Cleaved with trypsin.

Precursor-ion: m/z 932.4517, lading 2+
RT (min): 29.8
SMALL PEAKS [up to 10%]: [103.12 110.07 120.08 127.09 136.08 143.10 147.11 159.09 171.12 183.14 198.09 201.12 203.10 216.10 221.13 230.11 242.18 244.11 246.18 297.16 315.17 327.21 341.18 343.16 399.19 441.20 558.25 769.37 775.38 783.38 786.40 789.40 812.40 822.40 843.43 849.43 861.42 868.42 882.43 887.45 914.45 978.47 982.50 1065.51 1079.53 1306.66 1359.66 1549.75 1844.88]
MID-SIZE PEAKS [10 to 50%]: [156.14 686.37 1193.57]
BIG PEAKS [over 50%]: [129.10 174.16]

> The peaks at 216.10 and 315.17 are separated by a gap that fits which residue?
The residue mass of valine (V) is 99.07, which matches the gap of 99.07.

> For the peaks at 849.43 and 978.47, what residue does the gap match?
The spacing comes out at 129.04. That corresponds to glutamate (E), residue mass 129.04.

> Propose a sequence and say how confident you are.
NTVNEIGASEYPEVDVK (prob. 99%)

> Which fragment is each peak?
m/z 129.10: y1-H2O+
m/z 136.08: imm. Y
m/z 198.09: b2-H2O+
m/z 216.10: b2+
m/z 246.18: y2+
m/z 297.16: b3-H2O+
m/z 315.17: b3+
m/z 343.16: int VNE
m/z 441.20: int PEVD
m/z 558.25: b5+
m/z 686.37: y6+
m/z 775.38: y14++
m/z 849.43: y7+
m/z 868.42: b9-H2O+
m/z 978.47: y8+
m/z 1065.51: y9+
m/z 1193.57: y11+
m/z 1306.66: y12+
m/z 1549.75: y14+

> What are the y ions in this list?
y2, y6, y7, y8, y9, y11, y12 and y14.

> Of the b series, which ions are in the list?
b2, b3 and b5.